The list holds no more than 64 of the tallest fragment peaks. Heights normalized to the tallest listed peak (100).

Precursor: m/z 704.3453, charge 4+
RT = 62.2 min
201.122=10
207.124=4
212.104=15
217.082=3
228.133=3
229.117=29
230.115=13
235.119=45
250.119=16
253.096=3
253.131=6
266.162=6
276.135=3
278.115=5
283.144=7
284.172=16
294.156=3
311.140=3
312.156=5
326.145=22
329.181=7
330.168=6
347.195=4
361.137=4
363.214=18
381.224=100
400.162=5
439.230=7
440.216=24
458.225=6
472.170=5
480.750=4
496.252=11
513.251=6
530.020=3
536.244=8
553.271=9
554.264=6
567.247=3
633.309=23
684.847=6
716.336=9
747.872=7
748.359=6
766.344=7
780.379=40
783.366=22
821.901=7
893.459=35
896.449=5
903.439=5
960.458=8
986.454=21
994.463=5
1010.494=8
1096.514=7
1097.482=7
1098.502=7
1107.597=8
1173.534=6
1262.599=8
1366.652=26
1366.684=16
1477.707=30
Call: LDTQPNNLNYFQGSDTILFHDPHK
Conf.: 0.99
Formula: C126H184N34O40
Calculated mass: 2813.3409 Da
Cleavages seen: 15 of 23
Protein match: Vacuolar protein sorting/targeting protein 10 (SMACR_04327, A0A8S9A505)
Protein positions: 35-58
Residues the ladder does not order: L1-D2, P5-N7, Y10-F11, G13-D15, T16-I17, H23-K24
Peaks accounted for: 201.122 = a2, 207.124 = internal PH-CO, 212.104 = internal PN, 217.082 = internal DT, 228.133 = internal NL, 229.117 = b2, 230.115 = internal TQ, 235.119 = internal PH, 250.119 = internal NY-CO, 266.162 = y2-H2O, 276.135 = internal FQ, 278.115 = internal NY, 283.144 = internal YF-CO, 284.172 = y2, 311.140 = internal YF, 312.156 = b3-H2O, 326.145 = internal PNN, 330.168 = b3, 361.137 = internal GSDT, 363.214 = y3-H2O, 381.224 = y3, 400.162 = internal FHD, 439.230 = internal PNNL, 440.216 = b4-H2O, 458.225 = b4, 496.252 = y4, 553.271 = internal PNNLN, 633.309 = y5, 716.336 = internal PNNLNY, 747.872 = y13++, 766.344 = b7-NH3, 780.379 = y6, 783.366 = b7, 893.459 = y7, 896.449 = b8, 1010.494 = b9, 1107.597 = y9, 1366.684 = y12, 1477.707 = y13-NH3

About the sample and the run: Taxon: Sordaria macrospora. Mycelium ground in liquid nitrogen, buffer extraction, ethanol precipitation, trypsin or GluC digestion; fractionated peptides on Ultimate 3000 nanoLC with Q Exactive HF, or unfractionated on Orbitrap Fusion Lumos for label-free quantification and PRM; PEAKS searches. The sample: strain: R19027 (wild type); genotype: wild type; genome: PRJNA391581; material: mycelium; time: 7 days; medium: BMM liquid medium; method: trypsin digestion, pH 8. Proteolytic enzyme: trypsin.